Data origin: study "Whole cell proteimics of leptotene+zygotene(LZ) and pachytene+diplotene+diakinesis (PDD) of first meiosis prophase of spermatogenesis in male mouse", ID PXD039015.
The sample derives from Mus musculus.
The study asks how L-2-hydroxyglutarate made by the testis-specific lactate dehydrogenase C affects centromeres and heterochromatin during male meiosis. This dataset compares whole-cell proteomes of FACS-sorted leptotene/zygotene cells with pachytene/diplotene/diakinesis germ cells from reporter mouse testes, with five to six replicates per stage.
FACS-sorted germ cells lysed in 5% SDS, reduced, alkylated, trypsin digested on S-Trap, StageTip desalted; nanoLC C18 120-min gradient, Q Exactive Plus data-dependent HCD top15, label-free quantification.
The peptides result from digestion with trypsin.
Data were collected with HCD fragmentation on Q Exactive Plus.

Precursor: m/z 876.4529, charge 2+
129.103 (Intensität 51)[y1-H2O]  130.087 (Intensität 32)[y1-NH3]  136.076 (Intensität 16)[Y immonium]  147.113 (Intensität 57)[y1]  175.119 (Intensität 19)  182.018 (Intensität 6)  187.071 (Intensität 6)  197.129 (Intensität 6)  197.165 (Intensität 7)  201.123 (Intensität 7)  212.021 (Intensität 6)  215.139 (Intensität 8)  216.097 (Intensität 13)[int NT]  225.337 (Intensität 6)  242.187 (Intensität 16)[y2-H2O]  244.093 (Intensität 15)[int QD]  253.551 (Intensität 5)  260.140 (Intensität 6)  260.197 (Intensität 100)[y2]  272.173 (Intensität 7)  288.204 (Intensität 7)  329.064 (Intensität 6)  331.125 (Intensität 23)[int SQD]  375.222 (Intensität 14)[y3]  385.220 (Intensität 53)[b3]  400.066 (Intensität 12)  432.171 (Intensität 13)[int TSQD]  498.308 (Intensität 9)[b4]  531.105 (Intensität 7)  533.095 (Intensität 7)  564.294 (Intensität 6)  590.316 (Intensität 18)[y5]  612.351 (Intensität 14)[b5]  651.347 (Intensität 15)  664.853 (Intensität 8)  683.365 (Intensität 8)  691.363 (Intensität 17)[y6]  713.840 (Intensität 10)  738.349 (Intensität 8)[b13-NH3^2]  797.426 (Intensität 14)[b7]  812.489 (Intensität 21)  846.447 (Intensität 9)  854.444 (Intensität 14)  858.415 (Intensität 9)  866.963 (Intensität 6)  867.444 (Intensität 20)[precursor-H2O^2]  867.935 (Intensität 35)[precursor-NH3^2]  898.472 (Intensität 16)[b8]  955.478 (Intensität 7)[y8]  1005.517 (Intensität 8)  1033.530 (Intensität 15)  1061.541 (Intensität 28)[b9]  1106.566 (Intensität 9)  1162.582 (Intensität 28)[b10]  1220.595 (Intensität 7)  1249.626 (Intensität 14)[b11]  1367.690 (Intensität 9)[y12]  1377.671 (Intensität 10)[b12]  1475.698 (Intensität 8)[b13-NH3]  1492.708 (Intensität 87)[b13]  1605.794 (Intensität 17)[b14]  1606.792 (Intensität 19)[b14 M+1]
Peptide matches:
* RLDINANTYTSQDLK 99%
Molecular formula: C74H122N22O27 | Theoretical neutral mass: 1750.8850 Da | Precursor error: +3.6 ppm | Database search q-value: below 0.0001 | Protein: Nucleotide exchange factor SIL1 (Sil1, Q9EPK6) | Residues: 122-136 | Taxon: Mus musculus | Order not shown by the fragments: R1-D3, A6-N7